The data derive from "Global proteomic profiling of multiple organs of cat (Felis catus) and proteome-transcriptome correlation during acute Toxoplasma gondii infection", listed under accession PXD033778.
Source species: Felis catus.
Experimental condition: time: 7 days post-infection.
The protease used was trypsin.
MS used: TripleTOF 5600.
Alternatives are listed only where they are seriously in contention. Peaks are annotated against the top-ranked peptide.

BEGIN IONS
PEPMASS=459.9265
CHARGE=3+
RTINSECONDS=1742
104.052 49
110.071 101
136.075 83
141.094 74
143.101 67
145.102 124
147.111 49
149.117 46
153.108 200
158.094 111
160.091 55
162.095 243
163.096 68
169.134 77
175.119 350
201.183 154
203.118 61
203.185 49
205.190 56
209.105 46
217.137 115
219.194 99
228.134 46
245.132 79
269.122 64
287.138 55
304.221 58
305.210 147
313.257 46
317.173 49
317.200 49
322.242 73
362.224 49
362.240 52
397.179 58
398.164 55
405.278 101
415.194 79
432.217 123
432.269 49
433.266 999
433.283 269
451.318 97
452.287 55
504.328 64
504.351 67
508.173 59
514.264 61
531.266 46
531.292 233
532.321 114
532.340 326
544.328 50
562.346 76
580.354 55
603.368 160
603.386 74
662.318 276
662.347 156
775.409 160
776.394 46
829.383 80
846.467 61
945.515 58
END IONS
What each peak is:
immonium M 104.052
y1-17 158.094
y1 175.119
internal-LM-28 217.137
internal-VQ 228.134
internal-LM 245.132
y2-17 287.138
whole tag 305.210
a1 405.278
y3-17 415.194
y3 432.217
b1 433.266
a2 504.351
y4-17 514.264
y4 531.292
b2 532.340
b3 603.368
y5 662.318
y6 775.409
y7 846.467
y8 945.515
Peptide candidates: {"[+304.2054]-QVALMVQER": "90%"}
Mods: an iTRAQ 8-plex tag on the N-terminus
Calculated monoisotopic mass: 1376.7753 Da
Backbone bonds with an ion: 7 of 8
Species: Felis catus
Measured neutral mass: 1376.758 Da